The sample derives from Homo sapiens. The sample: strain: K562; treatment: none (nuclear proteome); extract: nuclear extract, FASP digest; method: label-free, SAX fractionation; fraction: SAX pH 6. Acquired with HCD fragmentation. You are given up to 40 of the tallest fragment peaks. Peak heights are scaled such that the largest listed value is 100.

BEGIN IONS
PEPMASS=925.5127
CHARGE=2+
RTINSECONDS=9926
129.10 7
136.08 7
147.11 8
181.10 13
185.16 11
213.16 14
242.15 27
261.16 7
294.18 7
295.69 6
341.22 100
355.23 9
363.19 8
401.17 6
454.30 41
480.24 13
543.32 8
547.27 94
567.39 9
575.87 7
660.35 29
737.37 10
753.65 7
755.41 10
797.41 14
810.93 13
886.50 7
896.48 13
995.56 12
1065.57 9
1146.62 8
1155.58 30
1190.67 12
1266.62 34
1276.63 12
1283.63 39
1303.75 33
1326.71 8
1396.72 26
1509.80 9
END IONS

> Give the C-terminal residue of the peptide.
Lysine [K].

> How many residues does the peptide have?
16 residues long.

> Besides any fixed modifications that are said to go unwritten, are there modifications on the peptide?
The answer is yes: carbamidomethylation on C7.

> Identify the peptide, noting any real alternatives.
VLQLIQC(+57.02)VVHLPSSEK
Conf.: confident

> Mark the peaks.
y(1)-H2O 129.10, y(1) 147.11, a(2) 185.16, b(2) 213.16, int. LQ 242.15, b(3) 341.22, int. LQL 355.23, y(3) 363.19, int. PSSE 401.17, b(4) 454.30, y(5) 547.27, b(5) 567.39, y(6) 660.35, y(13)^2 755.41, y(7) 797.41, y(14)-NH3^2 810.93, y(8) 896.48, y(9) 995.56, y(10) 1155.58, b(10) 1190.67, y(11)-NH3 1266.62, y(11) 1283.63, b(11) 1303.75, y(12) 1396.72, y(13) 1509.80

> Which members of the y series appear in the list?
y1, y3, y5, y6, y7, y8, y9, y10, y11, y12 and y13.

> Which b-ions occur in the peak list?
b2, b3, b4, b5, b10 and b11.

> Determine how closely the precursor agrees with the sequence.
m/z (calc) = 925.5139; error = -1.2 ppm.

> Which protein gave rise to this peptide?
Nipped-B-like protein (NIPBL, Q6KC79), residues 1494 to 1509.